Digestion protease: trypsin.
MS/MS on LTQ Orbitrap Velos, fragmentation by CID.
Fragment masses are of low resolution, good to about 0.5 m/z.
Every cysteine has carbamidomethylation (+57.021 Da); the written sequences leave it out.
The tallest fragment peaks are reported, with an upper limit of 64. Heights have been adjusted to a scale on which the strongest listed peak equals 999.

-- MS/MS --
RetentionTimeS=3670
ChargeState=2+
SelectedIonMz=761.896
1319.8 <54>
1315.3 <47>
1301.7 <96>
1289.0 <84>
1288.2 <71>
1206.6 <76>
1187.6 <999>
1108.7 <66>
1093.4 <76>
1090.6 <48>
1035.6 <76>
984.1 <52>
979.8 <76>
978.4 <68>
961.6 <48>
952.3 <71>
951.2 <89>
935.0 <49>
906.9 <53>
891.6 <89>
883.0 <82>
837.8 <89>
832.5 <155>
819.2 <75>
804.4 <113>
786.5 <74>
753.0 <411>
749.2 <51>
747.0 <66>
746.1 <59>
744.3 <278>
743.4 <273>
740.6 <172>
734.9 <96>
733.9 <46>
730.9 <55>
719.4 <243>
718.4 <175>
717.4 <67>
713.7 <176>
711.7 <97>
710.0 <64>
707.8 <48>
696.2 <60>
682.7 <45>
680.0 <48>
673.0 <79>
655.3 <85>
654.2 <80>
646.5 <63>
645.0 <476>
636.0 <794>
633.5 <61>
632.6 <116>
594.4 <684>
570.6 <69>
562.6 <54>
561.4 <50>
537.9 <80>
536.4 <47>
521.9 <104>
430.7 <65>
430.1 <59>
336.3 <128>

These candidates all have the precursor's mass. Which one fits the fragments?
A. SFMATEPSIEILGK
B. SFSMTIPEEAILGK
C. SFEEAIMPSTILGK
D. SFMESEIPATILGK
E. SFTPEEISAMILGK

E, SFTPEEISAMILGK. Match counts for b and y ions: 8 for A, 7 for B, 7 for C, 8 for D and 19 for E.

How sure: 0.99
Peak annotations: y11 = 1187.6; y12-H2O(2+) = 636.0; y11(2+) = 594.4; y12(2+) = 645.0; precursor-H2O(2+) = 753.0; y7 = 719.4; y13(2+) = 718.4; y8 = 832.5; b3 = 336.3; y6 = 632.6; b7 = 804.4; b12-H2O = 1301.7; b8 = 891.6; y12 = 1289.0; b10 = 1093.4; b11 = 1206.6; b7-H2O = 786.5; y6 iso1 = 633.5; b12 = 1319.8; y5 = 561.4; y9 = 961.6; y10 = 1090.6